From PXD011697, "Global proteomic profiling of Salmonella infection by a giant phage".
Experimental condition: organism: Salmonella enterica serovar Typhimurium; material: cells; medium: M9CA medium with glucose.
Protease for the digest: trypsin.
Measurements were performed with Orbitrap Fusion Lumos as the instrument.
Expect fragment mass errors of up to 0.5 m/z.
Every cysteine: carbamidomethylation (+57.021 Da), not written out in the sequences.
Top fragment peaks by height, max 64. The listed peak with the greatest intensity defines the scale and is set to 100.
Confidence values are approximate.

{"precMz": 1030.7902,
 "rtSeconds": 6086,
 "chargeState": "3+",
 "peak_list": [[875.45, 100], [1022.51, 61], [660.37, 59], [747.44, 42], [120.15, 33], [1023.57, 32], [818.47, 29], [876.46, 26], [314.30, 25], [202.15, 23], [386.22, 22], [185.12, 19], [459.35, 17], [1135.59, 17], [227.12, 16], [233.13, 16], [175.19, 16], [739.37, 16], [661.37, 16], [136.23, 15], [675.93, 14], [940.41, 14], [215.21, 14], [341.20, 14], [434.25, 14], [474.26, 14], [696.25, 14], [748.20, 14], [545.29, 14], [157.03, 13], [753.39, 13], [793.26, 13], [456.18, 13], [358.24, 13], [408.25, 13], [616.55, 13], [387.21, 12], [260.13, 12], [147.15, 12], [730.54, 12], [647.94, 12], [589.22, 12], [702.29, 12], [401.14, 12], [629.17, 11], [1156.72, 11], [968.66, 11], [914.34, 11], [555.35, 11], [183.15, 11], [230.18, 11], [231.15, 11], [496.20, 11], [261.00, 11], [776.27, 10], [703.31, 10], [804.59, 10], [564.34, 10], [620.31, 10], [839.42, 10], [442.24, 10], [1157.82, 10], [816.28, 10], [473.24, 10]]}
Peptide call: SNPSPYM[Oxidation]FFM[Oxidation]QDDDFTLFGASPESSLK
Certainty: 90%
Close rivals: nothing close
PTMs: oxidation on M7 and oxidation on M10
Elemental formula: C138H196N30O47S2
Theoretical neutral mass: 3089.3311 Da
Error: +5.7 ppm
Matched intensity: 52%
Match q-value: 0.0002
Observed mass: 3089.349 Da
Order taken from the database: S1-N2, P3-S4, P5-M7, F9-T16, P22-E23
Fragment matches:
immonium F: 120.15
immonium Y: 136.23
y1: 147.15
b2-NH3: 185.12
b2: 202.15
y2: 260.13
b4: 386.22
y4: 434.25
y5-H2O: 545.29
y6: 660.37
y6 iso1: 661.37
y7: 747.44
b7-NH3: 776.27
b7: 793.26
y8: 818.47
y9: 875.45
y9 iso1: 876.46
b8: 940.41
y10: 1022.51
y10 iso1: 1023.57
y11: 1135.59